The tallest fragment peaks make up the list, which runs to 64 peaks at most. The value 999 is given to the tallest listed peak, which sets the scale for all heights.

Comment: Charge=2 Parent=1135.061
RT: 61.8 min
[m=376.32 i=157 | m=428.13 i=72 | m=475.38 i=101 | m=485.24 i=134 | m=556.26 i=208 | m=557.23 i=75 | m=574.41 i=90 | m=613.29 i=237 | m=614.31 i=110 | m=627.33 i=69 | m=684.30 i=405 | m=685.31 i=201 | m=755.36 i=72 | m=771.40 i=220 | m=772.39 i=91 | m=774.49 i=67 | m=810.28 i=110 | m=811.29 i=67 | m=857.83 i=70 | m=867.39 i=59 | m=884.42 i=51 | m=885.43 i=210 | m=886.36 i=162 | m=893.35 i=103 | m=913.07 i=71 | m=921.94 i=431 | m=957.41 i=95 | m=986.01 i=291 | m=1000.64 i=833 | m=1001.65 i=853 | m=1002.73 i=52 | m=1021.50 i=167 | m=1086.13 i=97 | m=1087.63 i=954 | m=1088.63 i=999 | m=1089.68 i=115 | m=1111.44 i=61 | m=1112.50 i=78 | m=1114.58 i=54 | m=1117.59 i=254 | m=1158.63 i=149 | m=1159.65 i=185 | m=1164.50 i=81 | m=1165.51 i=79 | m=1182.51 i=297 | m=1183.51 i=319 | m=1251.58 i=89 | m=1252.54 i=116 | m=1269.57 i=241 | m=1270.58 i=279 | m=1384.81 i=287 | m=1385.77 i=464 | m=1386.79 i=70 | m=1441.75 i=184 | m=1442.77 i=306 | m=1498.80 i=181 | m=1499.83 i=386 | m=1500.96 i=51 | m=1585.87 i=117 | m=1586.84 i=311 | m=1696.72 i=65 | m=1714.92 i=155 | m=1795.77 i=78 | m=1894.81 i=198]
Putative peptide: [+42.0106]-GEAGAGAGASGGPEASPEAEVVK[+229.1629] - near certain
Molecular formula: C92[13C]4H154N25[15N]O37; Calculated mass: 2268.1073 Da; Intensity explained: 51%; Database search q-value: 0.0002; Observed mass: 2268.107 Da; Stretches of unproven order: G1-E2, A3-A5, P13-E14, P17-E18, A19-E20
Peak identities: 376.32 (y1) | 428.13 (b5) | 475.38 (y2) | 485.24 (b6) | 556.26 (b7) | 557.23 (b7 isotope) | 574.41 (y3) | 613.29 (b8) | 614.31 (b8 isotope) | 684.30 (b9) | 685.31 (b9 isotope) | 771.40 (b10) | 772.39 (b10 isotope) | 774.49 (y5) | 810.28 (b11-H2O) | 811.29 (b11-H2O isotope) | 867.39 (b12-H2O) | 885.43 (b12) | 921.94 (y18++) | 1000.64 (y7) | 1021.50 (y21++) | 1087.63 (y8) | 1111.44 (b14) | 1158.63 (y9) | 1164.50 (b15-H2O) | 1182.51 (b15) | 1251.58 (b16-H2O) | 1269.57 (b16) | 1384.81 (y11) | 1441.75 (y12) | 1498.80 (y13) | 1585.87 (y14)

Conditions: Organism of origin: Homo sapiens. Digestion: trypsin. Spectra were recorded on Orbitrap Fusion Lumos using CID fragmentation. MS2 resolution: low (0.5 m/z tolerance).